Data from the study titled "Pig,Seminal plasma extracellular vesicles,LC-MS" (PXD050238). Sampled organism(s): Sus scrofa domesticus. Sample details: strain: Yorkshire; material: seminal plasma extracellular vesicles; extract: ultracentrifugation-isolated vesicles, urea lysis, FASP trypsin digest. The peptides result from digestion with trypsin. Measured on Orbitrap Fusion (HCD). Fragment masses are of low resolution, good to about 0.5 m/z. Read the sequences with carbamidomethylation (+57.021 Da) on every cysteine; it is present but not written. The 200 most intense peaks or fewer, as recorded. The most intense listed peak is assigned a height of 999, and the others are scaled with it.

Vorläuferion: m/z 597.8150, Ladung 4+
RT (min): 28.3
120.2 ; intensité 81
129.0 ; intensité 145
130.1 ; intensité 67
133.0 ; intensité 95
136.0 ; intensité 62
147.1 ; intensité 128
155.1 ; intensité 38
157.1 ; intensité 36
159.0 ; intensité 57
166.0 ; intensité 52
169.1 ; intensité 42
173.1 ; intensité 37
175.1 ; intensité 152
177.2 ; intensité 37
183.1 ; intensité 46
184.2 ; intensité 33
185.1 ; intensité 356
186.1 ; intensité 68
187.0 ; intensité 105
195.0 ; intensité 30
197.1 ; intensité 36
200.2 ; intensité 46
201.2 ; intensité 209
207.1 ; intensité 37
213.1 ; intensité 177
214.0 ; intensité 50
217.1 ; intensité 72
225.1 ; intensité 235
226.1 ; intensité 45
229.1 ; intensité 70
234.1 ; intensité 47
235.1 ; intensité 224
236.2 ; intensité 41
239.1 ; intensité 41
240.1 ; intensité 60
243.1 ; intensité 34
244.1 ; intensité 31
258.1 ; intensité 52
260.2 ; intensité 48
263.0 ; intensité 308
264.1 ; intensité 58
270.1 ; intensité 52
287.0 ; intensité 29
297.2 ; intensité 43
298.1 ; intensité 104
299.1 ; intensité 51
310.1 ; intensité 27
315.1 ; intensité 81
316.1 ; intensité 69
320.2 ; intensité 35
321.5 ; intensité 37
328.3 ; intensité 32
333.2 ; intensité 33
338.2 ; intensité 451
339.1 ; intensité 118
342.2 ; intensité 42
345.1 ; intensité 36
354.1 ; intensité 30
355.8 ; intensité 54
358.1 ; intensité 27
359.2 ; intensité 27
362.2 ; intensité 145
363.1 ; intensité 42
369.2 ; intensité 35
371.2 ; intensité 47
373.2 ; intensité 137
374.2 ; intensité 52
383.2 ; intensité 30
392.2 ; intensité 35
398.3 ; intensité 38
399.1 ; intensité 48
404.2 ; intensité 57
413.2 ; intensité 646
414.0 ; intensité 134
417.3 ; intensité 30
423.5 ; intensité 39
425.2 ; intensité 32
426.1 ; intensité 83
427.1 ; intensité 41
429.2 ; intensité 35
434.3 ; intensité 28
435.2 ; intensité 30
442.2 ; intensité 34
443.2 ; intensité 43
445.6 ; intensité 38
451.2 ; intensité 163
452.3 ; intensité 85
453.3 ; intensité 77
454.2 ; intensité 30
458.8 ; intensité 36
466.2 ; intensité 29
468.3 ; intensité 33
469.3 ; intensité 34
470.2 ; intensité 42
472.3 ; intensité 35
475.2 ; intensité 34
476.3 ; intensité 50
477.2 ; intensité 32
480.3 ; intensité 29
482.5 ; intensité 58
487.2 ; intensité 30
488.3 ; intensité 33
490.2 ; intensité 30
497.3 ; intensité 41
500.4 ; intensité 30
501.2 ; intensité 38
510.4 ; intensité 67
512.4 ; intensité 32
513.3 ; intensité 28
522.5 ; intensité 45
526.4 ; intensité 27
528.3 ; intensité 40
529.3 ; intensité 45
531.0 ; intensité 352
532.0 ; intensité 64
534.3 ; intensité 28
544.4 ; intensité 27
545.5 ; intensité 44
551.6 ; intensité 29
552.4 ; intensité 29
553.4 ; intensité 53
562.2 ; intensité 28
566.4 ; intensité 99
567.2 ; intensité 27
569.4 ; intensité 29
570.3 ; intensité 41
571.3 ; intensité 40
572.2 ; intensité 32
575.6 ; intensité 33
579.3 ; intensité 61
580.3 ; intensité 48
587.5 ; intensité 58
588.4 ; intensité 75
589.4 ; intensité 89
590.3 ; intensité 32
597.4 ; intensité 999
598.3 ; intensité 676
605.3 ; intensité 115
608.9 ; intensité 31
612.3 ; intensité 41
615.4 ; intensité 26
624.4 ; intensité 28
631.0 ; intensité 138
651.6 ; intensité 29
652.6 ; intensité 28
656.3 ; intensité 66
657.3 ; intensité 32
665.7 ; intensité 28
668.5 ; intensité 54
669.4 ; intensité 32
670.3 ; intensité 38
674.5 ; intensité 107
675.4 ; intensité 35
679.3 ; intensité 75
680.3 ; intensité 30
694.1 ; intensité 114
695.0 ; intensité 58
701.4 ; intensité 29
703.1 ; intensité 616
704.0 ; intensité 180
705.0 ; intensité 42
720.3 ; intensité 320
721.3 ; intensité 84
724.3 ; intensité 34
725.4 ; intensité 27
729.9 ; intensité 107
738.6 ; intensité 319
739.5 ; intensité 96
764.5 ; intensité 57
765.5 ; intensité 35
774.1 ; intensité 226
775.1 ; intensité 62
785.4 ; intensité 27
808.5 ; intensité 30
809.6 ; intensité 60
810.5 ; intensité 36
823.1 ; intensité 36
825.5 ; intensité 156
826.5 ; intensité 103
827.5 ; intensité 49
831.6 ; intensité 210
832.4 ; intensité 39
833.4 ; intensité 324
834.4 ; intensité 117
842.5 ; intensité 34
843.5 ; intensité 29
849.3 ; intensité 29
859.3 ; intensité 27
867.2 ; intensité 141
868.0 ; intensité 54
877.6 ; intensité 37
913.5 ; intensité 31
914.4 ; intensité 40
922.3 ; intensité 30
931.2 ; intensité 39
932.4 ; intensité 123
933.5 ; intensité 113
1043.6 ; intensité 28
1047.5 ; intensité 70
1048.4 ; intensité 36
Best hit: LVEGEQADAAGSSLPHPTVPTRR, 99%
Modifications: none; Precursor error: +4.8 ppm; Share of listed intensity explained: 19%; Measured neutral mass: 2387.231 Da
Assignments: 175.1 [y1] | 185.1 [a2] | 213.1 [b2] | 342.2 [b3] | 399.1 [b4] | 482.5 [y8^2] | 528.3 [b5] | 529.3 [y4] | 531.0 [y9^2] | 631.0 [y11^2] | 656.3 [b6] | 657.3 [b6+i] | 674.5 [y12^2] | 703.1 [y13^2] | 738.6 [y14^2] | 774.1 [y15^2] | 831.6 [y16^2] | 842.5 [b8] | 867.2 [y17^2] | 913.5 [b9]